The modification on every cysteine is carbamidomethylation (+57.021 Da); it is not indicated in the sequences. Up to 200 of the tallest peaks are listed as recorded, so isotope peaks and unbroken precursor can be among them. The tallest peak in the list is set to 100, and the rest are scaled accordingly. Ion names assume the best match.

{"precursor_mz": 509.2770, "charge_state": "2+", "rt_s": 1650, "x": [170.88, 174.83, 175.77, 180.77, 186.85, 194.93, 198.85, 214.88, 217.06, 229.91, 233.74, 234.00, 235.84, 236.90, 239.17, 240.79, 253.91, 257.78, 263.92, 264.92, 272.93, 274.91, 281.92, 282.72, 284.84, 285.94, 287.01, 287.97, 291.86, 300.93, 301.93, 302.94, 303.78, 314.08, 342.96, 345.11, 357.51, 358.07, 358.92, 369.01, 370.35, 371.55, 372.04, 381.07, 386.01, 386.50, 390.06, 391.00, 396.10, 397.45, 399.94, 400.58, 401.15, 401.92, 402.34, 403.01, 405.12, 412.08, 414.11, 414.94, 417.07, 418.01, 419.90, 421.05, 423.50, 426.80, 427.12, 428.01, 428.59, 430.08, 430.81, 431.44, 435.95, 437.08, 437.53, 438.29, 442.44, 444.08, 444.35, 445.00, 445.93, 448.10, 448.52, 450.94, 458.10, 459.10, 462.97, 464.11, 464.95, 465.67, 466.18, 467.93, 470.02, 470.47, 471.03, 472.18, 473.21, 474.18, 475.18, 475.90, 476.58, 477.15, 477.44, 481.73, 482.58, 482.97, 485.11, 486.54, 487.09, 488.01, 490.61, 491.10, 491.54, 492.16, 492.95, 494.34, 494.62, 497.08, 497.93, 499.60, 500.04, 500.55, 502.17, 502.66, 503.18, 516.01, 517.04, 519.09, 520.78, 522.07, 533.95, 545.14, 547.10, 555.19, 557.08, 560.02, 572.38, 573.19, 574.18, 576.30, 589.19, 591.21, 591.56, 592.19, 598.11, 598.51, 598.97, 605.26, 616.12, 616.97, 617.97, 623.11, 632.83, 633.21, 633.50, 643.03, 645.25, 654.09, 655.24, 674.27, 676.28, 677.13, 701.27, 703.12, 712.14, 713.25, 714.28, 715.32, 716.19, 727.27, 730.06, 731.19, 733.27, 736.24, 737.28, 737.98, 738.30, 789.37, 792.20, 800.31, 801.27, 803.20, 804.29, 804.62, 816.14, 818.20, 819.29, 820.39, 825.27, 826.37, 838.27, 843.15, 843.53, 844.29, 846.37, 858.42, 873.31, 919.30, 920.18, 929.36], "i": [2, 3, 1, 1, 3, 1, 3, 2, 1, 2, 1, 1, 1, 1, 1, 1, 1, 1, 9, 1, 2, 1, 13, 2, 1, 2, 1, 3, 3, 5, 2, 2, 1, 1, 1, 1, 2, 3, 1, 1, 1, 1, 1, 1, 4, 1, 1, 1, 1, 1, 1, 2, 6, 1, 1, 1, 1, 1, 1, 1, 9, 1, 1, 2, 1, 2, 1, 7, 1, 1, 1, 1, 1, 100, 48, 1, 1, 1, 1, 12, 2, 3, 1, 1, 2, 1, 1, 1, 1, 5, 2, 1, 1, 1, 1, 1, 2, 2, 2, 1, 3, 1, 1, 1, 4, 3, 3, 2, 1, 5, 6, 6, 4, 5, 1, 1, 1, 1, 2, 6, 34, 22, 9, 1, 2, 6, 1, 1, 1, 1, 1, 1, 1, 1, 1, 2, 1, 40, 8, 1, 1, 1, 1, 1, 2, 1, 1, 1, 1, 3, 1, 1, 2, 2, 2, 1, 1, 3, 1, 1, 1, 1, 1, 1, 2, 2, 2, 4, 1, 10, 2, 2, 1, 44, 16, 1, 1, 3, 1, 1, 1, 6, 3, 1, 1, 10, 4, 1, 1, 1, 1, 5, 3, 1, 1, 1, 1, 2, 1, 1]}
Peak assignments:
287.97  y2
401.15  y3
502.17  y4
573.19  y5
736.24  y6
437.08  y7 2+
281.92  b3
445.00  b4
516.01  b5
485.11  y4-NH3
263.92  b3-H2O
712.14  b7-H2O
417.07  a4
488.01  a5
500.04  p-H2O 2+
445.93  b4 M+1
517.04  b5 M+1
574.18  y5 M+1
737.28  y6 M+1
Candidate peptides:
* SGHYATLLR, probability 99%
Molecular formula: C45H72N14O13
Bonds covered: 6 of 8
Measured neutral mass: 1016.539 Da
Cleavage: one end was not made by the enzyme
Residues the ladder does not order: S1-G2, L8-R9

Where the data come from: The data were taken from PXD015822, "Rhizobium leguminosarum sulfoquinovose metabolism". In terms of species, the sample is from Rhizobium cf. leguminosarum. Conditions of this sample: material: whole cell lysate; treatment: sulfoquinovose. For digestion, trypsin was used. MS/MS on LTQ Orbitrap Elite, fragmentation by CID. Fragment m/z values are accurate only to about 0.5.